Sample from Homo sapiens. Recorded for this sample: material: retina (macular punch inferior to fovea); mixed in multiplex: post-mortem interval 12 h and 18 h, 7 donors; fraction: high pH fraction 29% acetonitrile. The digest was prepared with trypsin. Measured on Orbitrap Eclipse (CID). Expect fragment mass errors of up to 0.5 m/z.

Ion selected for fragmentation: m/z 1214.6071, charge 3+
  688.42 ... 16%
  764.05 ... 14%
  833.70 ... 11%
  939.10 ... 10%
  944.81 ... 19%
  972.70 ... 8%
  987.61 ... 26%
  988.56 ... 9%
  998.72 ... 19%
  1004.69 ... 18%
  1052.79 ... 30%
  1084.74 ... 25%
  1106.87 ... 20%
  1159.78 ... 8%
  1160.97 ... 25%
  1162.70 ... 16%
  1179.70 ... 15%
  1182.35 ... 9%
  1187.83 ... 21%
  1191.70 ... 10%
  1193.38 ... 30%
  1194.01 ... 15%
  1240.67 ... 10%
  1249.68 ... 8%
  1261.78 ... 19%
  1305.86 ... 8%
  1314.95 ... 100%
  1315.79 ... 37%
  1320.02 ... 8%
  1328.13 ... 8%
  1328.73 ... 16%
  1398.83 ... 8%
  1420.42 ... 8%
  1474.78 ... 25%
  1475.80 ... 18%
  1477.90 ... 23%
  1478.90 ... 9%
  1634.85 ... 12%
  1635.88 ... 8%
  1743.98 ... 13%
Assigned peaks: y6 = 688.42; y9 = 987.61; y11 = 1249.68; y13 = 1474.78; y14 = 1634.85; y21^2+ = 1240.67; b8 = 1162.70; b9 = 1261.78; b10 = 1398.83; b11^2+ = 764.05; b15^2+ = 1004.69; b16^2+ = 1084.74; b20^2+ = 1328.13; b22^2+ = 1420.42; b23^2+ = 1477.90; y9 iso1 = 988.56; y13 iso1 = 1475.80; y14 iso1 = 1635.88
Peptide call: [TMTpro]-SILTNISEVHQNM[Oxidation]GYC[Carbamidomethyl]PQFDAIDELLTGR
Conf.: strong, 90%
Competing matches: nothing close
Mods: a TMTpro tag on the N-terminus, oxidation on M13 and carbamidomethylation on C16; Elemental formula: C151[13C]7H250N40[15N]2O52S2; Mass error: +4.6 ppm; Backbone bonds with an ion: 10 of 28; From protein: Retinal-specific phospholipid-transporting ATPase ABCA4 (ABCA4, P78363); Organism: Homo sapiens; Order not fixed by the main ion series: S1-E8, N12-Y15, P17-Q18, F19-D20, A21-I22, E24-R29